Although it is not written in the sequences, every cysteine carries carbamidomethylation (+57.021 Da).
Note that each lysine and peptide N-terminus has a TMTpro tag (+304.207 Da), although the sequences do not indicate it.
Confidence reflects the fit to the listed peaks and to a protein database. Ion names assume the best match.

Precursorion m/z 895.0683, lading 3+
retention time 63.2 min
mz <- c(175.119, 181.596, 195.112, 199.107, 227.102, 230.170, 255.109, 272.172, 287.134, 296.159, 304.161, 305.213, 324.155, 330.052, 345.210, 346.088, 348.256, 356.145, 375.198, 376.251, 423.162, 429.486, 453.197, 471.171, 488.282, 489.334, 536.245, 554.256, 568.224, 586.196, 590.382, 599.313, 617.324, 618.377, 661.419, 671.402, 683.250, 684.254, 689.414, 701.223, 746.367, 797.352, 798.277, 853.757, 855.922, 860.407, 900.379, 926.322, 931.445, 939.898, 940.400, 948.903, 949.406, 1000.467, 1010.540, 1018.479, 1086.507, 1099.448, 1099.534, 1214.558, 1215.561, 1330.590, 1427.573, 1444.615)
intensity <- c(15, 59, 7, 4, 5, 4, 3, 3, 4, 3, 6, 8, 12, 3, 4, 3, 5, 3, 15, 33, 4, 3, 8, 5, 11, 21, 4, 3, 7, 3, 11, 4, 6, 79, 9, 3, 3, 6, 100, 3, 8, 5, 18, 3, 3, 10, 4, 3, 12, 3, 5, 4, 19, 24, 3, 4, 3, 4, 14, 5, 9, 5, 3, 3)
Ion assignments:
m/z 175.119: y1
m/z 304.161: y2
m/z 375.198: y3
m/z 488.282: y4
m/z 617.324: y5
m/z 746.367: y6
m/z 860.407: y7
m/z 931.445: y8
m/z 1427.573: y12
m/z 376.251: b1
m/z 489.334: b2
m/z 618.377: b3
m/z 689.414: b4
m/z 287.134: y2-NH3
m/z 599.313: y5-H2O
m/z 1000.467: y9-H3PO4
m/z 1099.534: y10-H3PO4
m/z 1214.558: y11-H3PO4
m/z 1444.615: y13-H3PO4
m/z 900.379: y16-H3PO4++
m/z 948.903: y17-H3PO4++
m/z 671.402: b4-H2O
m/z 348.256: a1
m/z 590.382: a3
m/z 661.419: a4
m/z 195.112: internal PP
m/z 199.107: internal PE-CO
m/z 227.102: internal PE
m/z 324.155: internal PPE
m/z 346.088: internal DDD
m/z 356.145: internal PEE
m/z 453.197: internal PPEE
m/z 471.171: internal PEED
m/z 568.224: internal PPEED
m/z 586.196: internal PEEDD
m/z 683.250: internal PPEEDD
m/z 701.223: internal PEEDDD
m/z 305.213: cleaved tag
Peptide matches:
* ALEAPPEEDDDVS[Phospho]ANEELAER (secure, 99%)
Mods: phosphorylation on S13
Precursor mass error: -1.5 ppm
Bond coverage: 13 of 20
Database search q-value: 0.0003
Observed mass: 2682.183 Da

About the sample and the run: Sample organism: Mus musculus. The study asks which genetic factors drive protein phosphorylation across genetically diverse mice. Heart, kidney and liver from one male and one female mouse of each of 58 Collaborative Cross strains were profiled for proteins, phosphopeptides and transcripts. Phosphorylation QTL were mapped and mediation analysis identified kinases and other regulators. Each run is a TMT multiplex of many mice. Recorded for this sample: strain: Collaborative Cross strains (mixed in multiplex); material: heart; treatment: fasted 6 hours; extract: Fe-NTA phosphopeptide enrichment; multiplexed samples: male and female mice of 58 Collaborative Cross strains plus pooled reference. Protein digestion was performed with trypsin. Peptides were fragmented with HCD.